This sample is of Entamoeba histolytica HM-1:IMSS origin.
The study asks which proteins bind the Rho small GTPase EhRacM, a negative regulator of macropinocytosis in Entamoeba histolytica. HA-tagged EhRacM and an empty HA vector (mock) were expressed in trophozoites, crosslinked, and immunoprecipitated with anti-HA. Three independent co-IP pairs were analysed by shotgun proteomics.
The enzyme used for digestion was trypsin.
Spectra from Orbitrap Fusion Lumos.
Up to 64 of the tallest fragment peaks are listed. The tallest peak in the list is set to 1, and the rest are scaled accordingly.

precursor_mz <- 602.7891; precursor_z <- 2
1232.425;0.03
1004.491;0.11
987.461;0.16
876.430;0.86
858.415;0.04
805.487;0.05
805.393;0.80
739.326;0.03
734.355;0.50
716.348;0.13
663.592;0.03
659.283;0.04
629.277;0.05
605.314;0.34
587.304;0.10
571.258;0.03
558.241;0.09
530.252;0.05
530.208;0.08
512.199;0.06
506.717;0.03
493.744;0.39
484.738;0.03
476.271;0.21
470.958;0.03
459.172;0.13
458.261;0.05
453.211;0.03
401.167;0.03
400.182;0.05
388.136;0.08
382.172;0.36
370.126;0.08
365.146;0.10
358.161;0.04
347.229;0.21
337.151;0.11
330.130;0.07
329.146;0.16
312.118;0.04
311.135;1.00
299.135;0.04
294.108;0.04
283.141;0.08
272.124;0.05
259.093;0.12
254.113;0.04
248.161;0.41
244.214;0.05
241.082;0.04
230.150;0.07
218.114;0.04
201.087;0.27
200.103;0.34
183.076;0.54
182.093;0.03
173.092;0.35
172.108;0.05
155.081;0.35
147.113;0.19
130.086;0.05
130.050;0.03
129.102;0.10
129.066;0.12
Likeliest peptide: EAQAAEEEVTK
Confidence: 99%
PTMs: none | Chemical formula: C49H81N13O22 | Mass error: +1.4 ppm | Cleavages seen: 9 of 10 | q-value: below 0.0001 | Order taken from the database: E1-A2
Identified fragments:
1232.425;0.03 "unknown"
1004.491;0.11 "y9+"
987.461;0.16 "y9-NH3+"
876.430;0.86 "y8+"
858.415;0.04 "y8-H2O+"
805.487;0.05 "unknown"
805.393;0.80 "y7+"
739.326;0.03 "unknown"
734.355;0.50 "y6+"
716.348;0.13 "y6-H2O+"
663.592;0.03 "unknown"
659.283;0.04 "unknown"
629.277;0.05 "unknown"
605.314;0.34 "y5+"
587.304;0.10 "y5-H2O+"
571.258;0.03 "unknown"
558.241;0.09 "unknown"
530.252;0.05 "unknown"
530.208;0.08 "unknown"
512.199;0.06 "unknown"
506.717;0.03 "unknown"
493.744;0.39 "y9-H2O++"
484.738;0.03 "unknown"
476.271;0.21 "y4+"
470.958;0.03 "unknown"
459.172;0.13 "int AEEE"
458.261;0.05 "y4-H2O+"
453.211;0.03 "b5-H2O+"
401.167;0.03 "int AAEE"
400.182;0.05 "b4+"
388.136;0.08 "int EEE"
382.172;0.36 "b4-H2O+"
370.126;0.08 "int EEE-H2O"
365.146;0.10 "unknown"
358.161;0.04 "int EEV"
347.229;0.21 "y3+"
337.151;0.11 "unknown"
330.130;0.07 "int AEE"
329.146;0.16 "b3+"
312.118;0.04 "b3-NH3+"
311.135;1.00 "b3-H2O+"
299.135;0.04 "unknown"
294.108;0.04 "unknown"
283.141;0.08 "unknown"
272.124;0.05 "int AAE"
259.093;0.12 "int EE"
254.113;0.04 "int AAE-H2O"
248.161;0.41 "y2+"
244.214;0.05 "unknown"
241.082;0.04 "int EE-H2O"
230.150;0.07 "y2-H2O+"
218.114;0.04 "unknown"
201.087;0.27 "b2+"
200.103;0.34 "int AQ"
183.076;0.54 "b2-H2O+"
182.093;0.03 "unknown"
173.092;0.35 "a2+"
172.108;0.05 "int AQ-CO"
155.081;0.35 "unknown"
147.113;0.19 "y1+"
130.086;0.05 "y1-NH3+"
130.050;0.03 "unknown"
129.102;0.10 "y1-H2O+"
129.066;0.12 "unknown"